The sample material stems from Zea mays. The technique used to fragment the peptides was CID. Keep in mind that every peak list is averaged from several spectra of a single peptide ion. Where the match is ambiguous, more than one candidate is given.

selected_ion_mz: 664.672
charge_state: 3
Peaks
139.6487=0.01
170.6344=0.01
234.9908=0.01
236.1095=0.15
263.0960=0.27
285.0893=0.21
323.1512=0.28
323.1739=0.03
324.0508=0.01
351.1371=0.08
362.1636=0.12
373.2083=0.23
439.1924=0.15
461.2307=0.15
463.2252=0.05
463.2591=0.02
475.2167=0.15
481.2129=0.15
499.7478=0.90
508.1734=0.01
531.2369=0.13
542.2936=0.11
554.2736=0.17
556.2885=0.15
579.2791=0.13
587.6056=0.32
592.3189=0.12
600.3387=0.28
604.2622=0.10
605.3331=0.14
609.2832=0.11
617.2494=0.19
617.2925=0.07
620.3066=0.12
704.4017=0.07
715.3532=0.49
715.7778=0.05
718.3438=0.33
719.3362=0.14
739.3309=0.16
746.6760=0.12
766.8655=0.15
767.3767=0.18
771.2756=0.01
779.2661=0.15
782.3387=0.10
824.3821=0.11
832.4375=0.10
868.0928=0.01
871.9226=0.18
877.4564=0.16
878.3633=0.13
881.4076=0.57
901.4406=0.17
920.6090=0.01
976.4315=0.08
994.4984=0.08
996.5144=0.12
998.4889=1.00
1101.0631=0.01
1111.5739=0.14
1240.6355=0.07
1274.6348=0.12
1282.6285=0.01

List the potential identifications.
DFVVAWYIPWDNIPTR 99%

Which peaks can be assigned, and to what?
mz,ion
263.0960,b2
362.1636,b3
373.2083,y3
461.2307,b4
463.2252,int WYI
499.7478,y8²⁺
556.2885,y9²⁺
600.3387,y5
715.3532,y6
718.3438,b6
719.3362,b6 iso1
881.4076,b7
901.4406,y7
994.4984,b8
998.4889,y8
1111.5739,y9
1274.6348,y10

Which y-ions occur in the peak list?
y3, y5, y6, y7, y8, y9 and y10.

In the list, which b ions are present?
b2, b3, b4, b6, b7 and b8.

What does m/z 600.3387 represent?
Ion: y5. m/z: 600.3387. Corresponds to the last 5 residues (NIPTR), charge 1+.

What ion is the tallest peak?
What appears at m/z 998.4889 is y8, namely the last 8 residues (PWDNIPTR), charge 1+.